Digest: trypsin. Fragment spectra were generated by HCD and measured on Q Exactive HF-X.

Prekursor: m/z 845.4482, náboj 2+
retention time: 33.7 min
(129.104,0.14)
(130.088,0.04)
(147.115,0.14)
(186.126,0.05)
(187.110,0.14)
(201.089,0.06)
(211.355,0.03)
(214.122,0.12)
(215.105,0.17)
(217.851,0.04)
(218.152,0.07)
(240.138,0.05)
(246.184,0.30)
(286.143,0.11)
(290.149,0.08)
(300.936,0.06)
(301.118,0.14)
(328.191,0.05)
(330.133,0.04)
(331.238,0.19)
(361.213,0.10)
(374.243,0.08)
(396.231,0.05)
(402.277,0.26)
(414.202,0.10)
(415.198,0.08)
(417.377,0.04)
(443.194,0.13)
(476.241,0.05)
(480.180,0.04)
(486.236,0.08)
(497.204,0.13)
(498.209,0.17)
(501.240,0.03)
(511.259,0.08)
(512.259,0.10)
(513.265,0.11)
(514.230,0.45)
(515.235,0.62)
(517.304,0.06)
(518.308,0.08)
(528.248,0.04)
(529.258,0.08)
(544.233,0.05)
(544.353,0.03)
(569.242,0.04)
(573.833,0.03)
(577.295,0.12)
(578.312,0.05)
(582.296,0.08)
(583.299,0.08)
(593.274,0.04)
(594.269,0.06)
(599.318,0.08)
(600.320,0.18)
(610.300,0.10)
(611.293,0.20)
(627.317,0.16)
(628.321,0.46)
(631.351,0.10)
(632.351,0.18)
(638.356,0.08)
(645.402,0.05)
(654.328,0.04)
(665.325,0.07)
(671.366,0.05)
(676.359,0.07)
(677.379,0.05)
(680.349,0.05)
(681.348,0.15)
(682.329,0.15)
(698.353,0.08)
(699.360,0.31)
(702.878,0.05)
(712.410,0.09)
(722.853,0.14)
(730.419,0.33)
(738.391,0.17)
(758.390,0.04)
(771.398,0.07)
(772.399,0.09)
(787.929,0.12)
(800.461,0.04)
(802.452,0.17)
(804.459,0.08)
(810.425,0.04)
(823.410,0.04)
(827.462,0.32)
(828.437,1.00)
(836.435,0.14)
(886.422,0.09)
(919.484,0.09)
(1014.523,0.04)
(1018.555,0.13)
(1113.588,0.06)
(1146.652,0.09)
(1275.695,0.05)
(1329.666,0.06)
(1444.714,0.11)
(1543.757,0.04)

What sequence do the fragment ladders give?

The precursor has m/z 845.4482 and charge 2+, which gives a neutral mass of 1688.882 Da.

With water plus a proton (19.018) as the starting point, the y ladder from the C-terminus reads:
y1 147.115: +128.097 = K
y2 246.184: +99.069 = V
y3 361.213: +115.029 = D
y4 476.241: +115.028 = D
y5 577.295: +101.054 = T
y6 676.359: +99.064 = V
y7 804.459: +128.100 = K
y8 919.484: +115.025 = D
y9 1018.555: +99.071 = V
y10 1146.652: +128.097 = K
y11 1275.695: +129.043 = E
Remainder from the last y ion to MH+: 414.19 = an unread stretch

b ladder, starting at 1.007 for a proton, read from the N-terminus:
b2 215.105: +214.098 = a gap, perhaps D + V
b3 286.143: +71.038 = A
b5 544.233: +258.090 = a mass that would fit E + E
b7 771.398: +227.165 = a gap, perhaps K + V
b8 886.422: +115.024 = D
b9 1014.523: +128.101 = K
b10 1113.588: +99.065 = V
b12 1329.666: +216.078 = a gap, perhaps C + L/I, or D + T, or E + S
b14 1543.757: +214.091 = a gap, perhaps D + V
From the last b ion up to MH+ less water: 128.12 = K

Joining the ladders at b 286.143 and y 1275.695: 129.06 = E

From these steps alone: [214.098]AEEKVDKVTDDVK.

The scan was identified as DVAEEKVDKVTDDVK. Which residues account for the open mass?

214.098: DV, 214.095 by calculation
Calculated mass 1688.847 Da; observed 1688.882 Da.

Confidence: fairly confident, 90%
Peak annotations:
mz,ion
129.10,y1-18
130.09,y1-17
147.12,y1
187.11,a2
215.11,b2
246.18,y2
286.14,b3
330.13,internal AEE
361.21,y3
476.24,y4
544.23,b5
573.83,y10^2
577.30,y5
638.36,y11^2
676.36,y6
702.88,y12^2
722.85,b13^2
738.39,y13^2
771.40,b7
787.93,y14^2
804.46,y7
836.44,precursor-18^2
886.42,b8
919.48,y8
1014.52,b9
1018.56,y9
1113.59,b10
1146.65,y10
1275.70,y11
1329.67,b12
1543.76,b14